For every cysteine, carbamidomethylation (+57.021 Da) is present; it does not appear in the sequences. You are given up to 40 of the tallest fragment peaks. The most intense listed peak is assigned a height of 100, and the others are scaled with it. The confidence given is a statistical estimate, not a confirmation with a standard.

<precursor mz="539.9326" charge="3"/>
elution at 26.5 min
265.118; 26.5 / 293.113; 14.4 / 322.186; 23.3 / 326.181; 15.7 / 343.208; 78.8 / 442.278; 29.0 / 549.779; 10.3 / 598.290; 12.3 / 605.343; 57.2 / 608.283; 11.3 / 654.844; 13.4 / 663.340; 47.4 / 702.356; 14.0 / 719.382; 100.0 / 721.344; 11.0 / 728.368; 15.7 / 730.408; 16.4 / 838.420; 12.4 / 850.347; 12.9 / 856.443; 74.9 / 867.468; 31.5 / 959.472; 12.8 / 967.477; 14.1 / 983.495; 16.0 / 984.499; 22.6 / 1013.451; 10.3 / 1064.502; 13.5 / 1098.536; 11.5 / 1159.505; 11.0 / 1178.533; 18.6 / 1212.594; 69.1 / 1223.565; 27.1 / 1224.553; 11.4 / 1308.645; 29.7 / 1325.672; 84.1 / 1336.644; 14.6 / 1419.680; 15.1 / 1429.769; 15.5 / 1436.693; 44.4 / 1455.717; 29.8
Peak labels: y3+ (343.208), y4+ (442.278), y5+ (605.343), y6+ (719.382), y7+ (856.443), y8+ (984.499), y9+ (1098.536), y9++ (549.779), y10+ (1212.594), y11+ (1325.672), y11++ (663.340), b2+ (293.113), b8+ (1013.451), y3-NH3+ (326.181), y6-NH3+ (702.356), y8-NH3+ (967.477), y10-NH3++ (598.290), y11-NH3+ (1308.645), y12-H2O+ (1436.693), a2+ (265.118)
Candidate: YELNNQHNYVPAR
P(correct): 0.99
Modifications: none
Chemical formula: C71H104N22O22
Matched intensity: 70%
Bond coverage: 9 of 12
From protein: GEVED domain-containing protein (D1632_15945, A0A3M7LAN5)
Location: 1457-1469
Specificity: one end was not made by the enzyme

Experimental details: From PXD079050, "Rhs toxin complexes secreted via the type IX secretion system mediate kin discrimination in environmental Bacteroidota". Material from Chryseobacterium nematophagum was analysed. Recorded for this sample: material: culture supernatant (secreted proteins); genotype: wild type; time: overnight culture; extract: TCA precipitation. Proteins were subjected to digestion with trypsin. Run on timsTOF HT.